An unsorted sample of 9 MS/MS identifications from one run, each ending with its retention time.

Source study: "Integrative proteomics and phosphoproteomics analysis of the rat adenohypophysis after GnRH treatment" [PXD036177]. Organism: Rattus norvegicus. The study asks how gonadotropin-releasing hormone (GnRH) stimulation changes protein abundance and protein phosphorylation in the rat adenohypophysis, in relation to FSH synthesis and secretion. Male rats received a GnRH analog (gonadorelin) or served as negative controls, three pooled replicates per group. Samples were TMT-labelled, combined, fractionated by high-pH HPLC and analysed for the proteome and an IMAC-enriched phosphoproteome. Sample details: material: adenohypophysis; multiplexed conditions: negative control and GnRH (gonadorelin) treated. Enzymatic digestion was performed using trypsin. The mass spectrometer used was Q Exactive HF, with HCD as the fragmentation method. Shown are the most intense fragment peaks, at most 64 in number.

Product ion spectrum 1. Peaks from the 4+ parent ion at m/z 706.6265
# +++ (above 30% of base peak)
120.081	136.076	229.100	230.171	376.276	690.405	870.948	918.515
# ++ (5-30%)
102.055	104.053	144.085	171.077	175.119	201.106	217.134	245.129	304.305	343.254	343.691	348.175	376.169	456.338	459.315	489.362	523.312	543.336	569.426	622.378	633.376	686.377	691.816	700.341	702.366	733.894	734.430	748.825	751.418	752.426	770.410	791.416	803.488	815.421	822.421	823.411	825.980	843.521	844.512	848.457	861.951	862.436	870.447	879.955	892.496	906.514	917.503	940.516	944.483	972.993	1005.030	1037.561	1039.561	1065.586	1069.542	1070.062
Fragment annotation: immonium E = 102.055, immonium M = 104.053, immonium F = 120.081, immonium Y = 136.076, whole tag = 230.171, b1 = 343.254, y3²⁺ = 343.691, y1 = 376.276, y2-CH4SO = 459.315, y2 = 523.312, b3 = 543.336, y3-CH4SO = 622.378, y3 = 686.377, b4 = 690.405, parent-NH3⁴⁺ = 702.366, y4-CH4SO = 751.418, y9-CH4SO²⁺ = 791.416, b5 = 803.488, y4 = 815.421, y9²⁺ = 823.411, b10²⁺ = 825.980, y10-H2O²⁺ = 870.948, y10²⁺ = 879.955, b6 = 918.515, b12²⁺ = 940.516, y11-H2O²⁺ = 944.483, b13²⁺ = 1005.030, b7 = 1065.586
Call: (tmt)-LAEFIDFLDK(tmt)NDEEYM(ox)K(tmt)
Chance of being right: 99%
Recorded at 53.2 min

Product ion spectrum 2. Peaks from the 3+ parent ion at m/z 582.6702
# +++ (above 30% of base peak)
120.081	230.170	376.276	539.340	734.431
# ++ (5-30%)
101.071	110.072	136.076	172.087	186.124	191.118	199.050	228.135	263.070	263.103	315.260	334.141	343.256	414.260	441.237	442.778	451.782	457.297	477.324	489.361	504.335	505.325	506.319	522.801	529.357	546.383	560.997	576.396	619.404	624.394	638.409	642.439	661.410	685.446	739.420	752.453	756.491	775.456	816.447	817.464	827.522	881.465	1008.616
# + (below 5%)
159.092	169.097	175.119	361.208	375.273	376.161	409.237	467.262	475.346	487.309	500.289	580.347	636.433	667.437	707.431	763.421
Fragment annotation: immonium Y = 136.076, int(LN) = 228.135, whole tag = 230.170, int(DM(ox)) = 263.070, a1 = 315.260, b1 = 343.256, y1 = 376.276, b2 = 506.319, y2 = 539.340, b3 = 619.404, y3 = 638.409, b4 = 734.431, y4 = 752.453, b5-CH4SO = 817.464, b5 = 881.465
Call: (tmt)-IYLDM(ox)LNVYK(tmt)
Chance of being right: 99%
Recorded at 47.9 min

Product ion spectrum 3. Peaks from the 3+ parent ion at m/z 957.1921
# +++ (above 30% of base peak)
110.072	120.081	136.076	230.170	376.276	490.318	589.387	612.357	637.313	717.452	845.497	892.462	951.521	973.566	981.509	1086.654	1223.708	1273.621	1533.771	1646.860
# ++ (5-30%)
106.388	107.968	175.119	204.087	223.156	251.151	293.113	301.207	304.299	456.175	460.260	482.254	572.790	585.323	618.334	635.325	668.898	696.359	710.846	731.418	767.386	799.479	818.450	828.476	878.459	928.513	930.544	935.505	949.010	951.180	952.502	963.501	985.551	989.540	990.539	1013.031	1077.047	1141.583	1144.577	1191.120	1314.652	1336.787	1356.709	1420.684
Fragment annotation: immonium H = 110.072, immonium F = 120.081, immonium Y = 136.076, int(LH-CO) = 223.156, whole tag = 230.170, int(LH) = 251.151, int(YE) = 293.113, y1 = 376.276, int(YYE) = 456.175, b2 = 460.260, y2 = 490.318, y3 = 589.387, y8²⁺ = 612.357, b4 = 618.334, y9²⁺ = 668.898, y4 = 717.452, b5 = 731.418, b6 = 818.450, y5-NH3 = 828.476, y5 = 845.497, b13²⁺ = 892.462, b14²⁺ = 949.010, parent-H2O³⁺ = 951.180, parent-NH3³⁺ = 951.521, b7-H2O = 963.501, y6 = 973.566, b7 = 981.509, b15²⁺ = 1013.031, b16²⁺ = 1077.047, y7 = 1086.654, b8 = 1144.577, y8 = 1223.708, b9 = 1273.621, y9 = 1336.787, b10 = 1420.684, b11 = 1533.771, b12 = 1646.860
Call: (tmt)-TESALSYYEFLLHIQQQVNK(tmt)
Chance of being right: 99%
Recorded at 51.8 min

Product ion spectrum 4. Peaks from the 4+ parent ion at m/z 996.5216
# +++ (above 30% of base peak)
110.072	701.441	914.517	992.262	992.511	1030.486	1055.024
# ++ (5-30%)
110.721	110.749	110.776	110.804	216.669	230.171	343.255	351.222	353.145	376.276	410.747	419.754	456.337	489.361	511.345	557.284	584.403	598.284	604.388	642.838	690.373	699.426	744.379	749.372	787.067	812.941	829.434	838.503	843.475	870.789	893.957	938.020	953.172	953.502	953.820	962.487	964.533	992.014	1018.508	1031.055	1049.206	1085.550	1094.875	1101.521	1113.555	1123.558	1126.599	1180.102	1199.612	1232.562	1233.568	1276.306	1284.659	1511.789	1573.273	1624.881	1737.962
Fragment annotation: immonium H = 110.072, whole tag = 230.171, b1 = 343.255, y4²⁺ = 351.222, y1 = 376.276, y5-H2O²⁺ = 410.747, y5²⁺ = 419.754, b2 = 456.337, y2 = 489.361, y7²⁺ = 557.284, b3 = 584.403, int(PDGTLN) = 598.284, y3 = 604.388, b4 = 699.426, y4 = 701.441, y10²⁺ = 744.379, y17³⁺ = 749.372, y18³⁺ = 787.067, y12²⁺ = 829.434, y5 = 838.503, b6 = 843.475, b23³⁺ = 870.789, y13²⁺ = 893.957, b7 = 914.517, b16²⁺ = 938.020, y23³⁺ = 953.172, y23³⁺ M+1 = 953.502, y14²⁺ = 962.487, parent-H2O⁴⁺ = 992.014, parent-NH3⁴⁺ = 992.262, parent-NH3⁴⁺ M+1 = 992.511, b27³⁺ = 1049.206, y16²⁺ = 1055.024, b28³⁺ = 1094.875, y7 = 1113.555, y17²⁺ = 1123.558, b9 = 1126.599, y18²⁺ = 1180.102, b11 = 1284.659, b13 = 1511.789, b27²⁺ = 1573.273, b14 = 1624.881, b15 = 1737.962
Call: (tmt)-LLQDSGAPDGTLNIIHGQHEAVNFIC(cam)DHPDIK(tmt)
Chance of being right: 99%
Recorded at 46.2 min

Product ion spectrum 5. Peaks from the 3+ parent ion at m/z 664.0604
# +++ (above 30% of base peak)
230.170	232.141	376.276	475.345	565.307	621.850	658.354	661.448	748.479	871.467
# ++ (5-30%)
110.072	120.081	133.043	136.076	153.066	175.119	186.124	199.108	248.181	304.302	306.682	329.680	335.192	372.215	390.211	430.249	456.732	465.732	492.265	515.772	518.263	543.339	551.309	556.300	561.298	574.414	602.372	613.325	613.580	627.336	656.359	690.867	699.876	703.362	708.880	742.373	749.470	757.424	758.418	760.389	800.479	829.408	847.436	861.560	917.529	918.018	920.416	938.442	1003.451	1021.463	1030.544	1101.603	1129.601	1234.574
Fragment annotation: whole tag = 230.170, b4²⁺ = 372.215, y1 = 376.276, b6-NH3²⁺ = 456.732, y2 = 475.345, b7²⁺ = 515.772, b8-H2O²⁺ = 556.300, b8²⁺ = 565.307, y3 = 574.414, b9²⁺ = 621.850, b10-H2O²⁺ = 656.359, y4 = 661.448, b11-H2O²⁺ = 699.876, b11²⁺ = 708.880, y5 = 748.479, b12²⁺ = 758.418, y6 = 861.560, b7 = 1030.544, b8 = 1129.601
Call: (tmt)-IREDEGTVLSSVVK(tmt)
Chance of being right: 99%
Another precursor seems to contribute: (tmt)-EALC(cam)GC(cam)TVNVPTLDGR, charge 3, m/z 664.34; its peaks: y1 = 175.119, y2 = 232.141, b2 = 430.249, b3 = 543.339, y5 = 561.298, y6 = 658.354, b4 = 703.362, y7 = 757.424, b5 = 760.389, y8 = 871.467, b6 = 920.416, b7 = 1021.463, b9 = 1234.574
Recorded at 40.1 min

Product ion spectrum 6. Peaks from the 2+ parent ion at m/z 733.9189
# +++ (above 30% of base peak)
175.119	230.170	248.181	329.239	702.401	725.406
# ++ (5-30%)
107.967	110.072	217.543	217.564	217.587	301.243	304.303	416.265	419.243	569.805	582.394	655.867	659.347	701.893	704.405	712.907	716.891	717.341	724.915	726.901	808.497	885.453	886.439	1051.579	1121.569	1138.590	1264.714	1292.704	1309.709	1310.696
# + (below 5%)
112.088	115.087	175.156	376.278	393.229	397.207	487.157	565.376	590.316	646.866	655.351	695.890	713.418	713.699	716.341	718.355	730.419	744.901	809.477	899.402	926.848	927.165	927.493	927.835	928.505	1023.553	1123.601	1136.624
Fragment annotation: immonium R-NH3 = 112.088, y1 = 175.119, whole tag = 230.170, a1 = 301.243, b1 = 329.239, y3 = 416.265, b3-NH3 = 565.376, y9²⁺ = 569.805, b3 = 582.394, b8²⁺ = 590.316, b9²⁺ = 646.866, y5 = 659.347, parent-H2O²⁺ = 724.915, parent-NH3²⁺ = 725.406, b5 = 808.497, y7 = 885.453, y8-H2O = 1023.553, b7 = 1051.579, y9-NH3 = 1121.569, y9 = 1138.590, b9 = 1292.704
Call: (tmt)-VPRPENEQLR
Chance of being right: 90%
Recorded at 17.9 min

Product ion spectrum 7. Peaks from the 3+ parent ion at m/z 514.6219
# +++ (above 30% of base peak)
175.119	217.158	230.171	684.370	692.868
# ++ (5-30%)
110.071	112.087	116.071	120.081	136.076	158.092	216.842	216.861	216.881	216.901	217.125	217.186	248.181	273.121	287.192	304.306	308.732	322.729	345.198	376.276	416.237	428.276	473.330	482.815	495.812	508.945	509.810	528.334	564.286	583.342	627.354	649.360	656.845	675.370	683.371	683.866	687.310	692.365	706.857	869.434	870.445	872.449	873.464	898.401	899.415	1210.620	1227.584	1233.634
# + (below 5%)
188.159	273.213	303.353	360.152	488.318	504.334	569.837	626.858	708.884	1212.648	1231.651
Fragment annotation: immonium R-NH3 = 112.087, immonium F = 120.081, immonium Y = 136.076, y1-NH3 = 158.092, y1 = 175.119, whole tag = 230.171, y2-NH3 = 273.121, b1 = 287.192, b2²⁺ = 322.729, y3-NH3 = 360.152, b4²⁺ = 428.276, parent-NH3³⁺ = 508.945, b5²⁺ = 509.810, b6²⁺ = 583.342, b7²⁺ = 626.858, b7²⁺ M+1 = 627.354, b8-H2O²⁺ = 675.370, b8²⁺ = 684.370, y5 = 687.310, y7 = 898.401
Call: (tmt)-GK(tmt)PNYFSDR
Chance of being right: 99%
Recorded at 23.2 min

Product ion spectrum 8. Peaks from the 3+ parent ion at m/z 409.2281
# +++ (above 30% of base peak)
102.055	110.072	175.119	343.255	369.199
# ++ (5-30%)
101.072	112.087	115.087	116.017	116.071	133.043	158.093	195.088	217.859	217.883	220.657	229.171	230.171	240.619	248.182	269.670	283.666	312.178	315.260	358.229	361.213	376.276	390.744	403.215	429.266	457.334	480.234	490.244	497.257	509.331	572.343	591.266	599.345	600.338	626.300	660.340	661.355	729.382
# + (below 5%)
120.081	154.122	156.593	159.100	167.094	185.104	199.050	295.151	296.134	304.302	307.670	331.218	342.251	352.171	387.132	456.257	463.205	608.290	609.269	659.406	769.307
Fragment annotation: immonium Q = 101.072, immonium H = 110.072, immonium R-NH3 = 112.087, y1-NH3 = 158.093, y1 = 175.119, whole tag = 230.171, b3²⁺ = 283.666, b4²⁺ = 312.178, b1 = 358.229, y3 = 403.215, b2 = 429.266, y4 = 490.244
Call: (tmt)-QAHGISPMR
Chance of being right: 99%
Recorded at 13.4 min

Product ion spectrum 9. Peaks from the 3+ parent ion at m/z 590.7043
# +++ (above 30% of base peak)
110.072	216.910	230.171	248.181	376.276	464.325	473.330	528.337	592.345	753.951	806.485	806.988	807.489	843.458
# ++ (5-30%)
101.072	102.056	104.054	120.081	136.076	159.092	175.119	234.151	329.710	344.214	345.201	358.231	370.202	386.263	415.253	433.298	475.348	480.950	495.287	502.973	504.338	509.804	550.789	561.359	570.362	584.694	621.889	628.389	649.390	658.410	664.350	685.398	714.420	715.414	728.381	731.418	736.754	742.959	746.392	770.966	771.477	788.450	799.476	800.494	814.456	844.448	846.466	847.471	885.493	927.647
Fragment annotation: immonium E = 102.056, immonium W = 159.092, whole tag = 230.171, b1 = 344.214, y1 = 376.276, b2 = 415.253, y4²⁺ = 464.325, y2 = 473.330, b3 = 528.337, parent-H2O³⁺ = 584.694, y6²⁺ = 621.889, b7²⁺ = 649.390, b4 = 714.420, b5 = 843.458, y4 = 927.647
Call: (tmt)-NALWEPK(tmt)PK(tmt)
Chance of being right: 99%
Recorded at 34.6 min